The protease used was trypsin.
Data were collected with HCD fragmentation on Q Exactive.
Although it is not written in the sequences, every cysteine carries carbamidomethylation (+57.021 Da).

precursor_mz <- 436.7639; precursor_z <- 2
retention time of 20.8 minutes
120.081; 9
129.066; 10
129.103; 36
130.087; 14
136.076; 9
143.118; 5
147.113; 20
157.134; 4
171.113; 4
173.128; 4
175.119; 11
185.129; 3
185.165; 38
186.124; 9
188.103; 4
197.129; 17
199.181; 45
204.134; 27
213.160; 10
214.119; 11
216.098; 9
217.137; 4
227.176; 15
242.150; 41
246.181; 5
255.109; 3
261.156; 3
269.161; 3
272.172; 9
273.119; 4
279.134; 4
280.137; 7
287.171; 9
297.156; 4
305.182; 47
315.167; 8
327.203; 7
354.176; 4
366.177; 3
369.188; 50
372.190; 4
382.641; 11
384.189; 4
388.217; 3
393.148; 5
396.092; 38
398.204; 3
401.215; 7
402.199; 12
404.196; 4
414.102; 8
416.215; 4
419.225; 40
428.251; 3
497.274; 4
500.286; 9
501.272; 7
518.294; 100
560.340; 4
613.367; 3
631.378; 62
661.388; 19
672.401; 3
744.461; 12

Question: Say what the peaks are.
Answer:
mz,ion
129.066,b2
129.103,y1-H2O
130.087,y1-NH3
147.113,y1
157.134,int AL-CO
185.129,int AL
185.165,int IV-CO
186.124,y2-H2O
188.103,int NT-CO
199.181,int LI-CO
204.134,y2
213.160,int IV
214.119,int VN
216.098,int NT
227.176,int LI
242.150,b3
255.109,int NTG-H2O
273.119,int NTG
287.171,y3-H2O
297.156,int VNT-H2O
305.182,y3
315.167,int VNT
327.203,int IVN
372.190,int VNTG
401.215,y4-H2O
402.199,y4-NH3
419.225,y4
428.251,p-NH3++
500.286,y5-H2O
501.272,y5-NH3
518.294,y5
613.367,y6-H2O
631.378,y6
744.461,y7

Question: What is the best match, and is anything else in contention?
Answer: GALIVNTGK
ID confidence: 0.99

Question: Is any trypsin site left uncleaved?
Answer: None.

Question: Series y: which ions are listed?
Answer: y1, y2, y3, y4, y5, y6 and y7.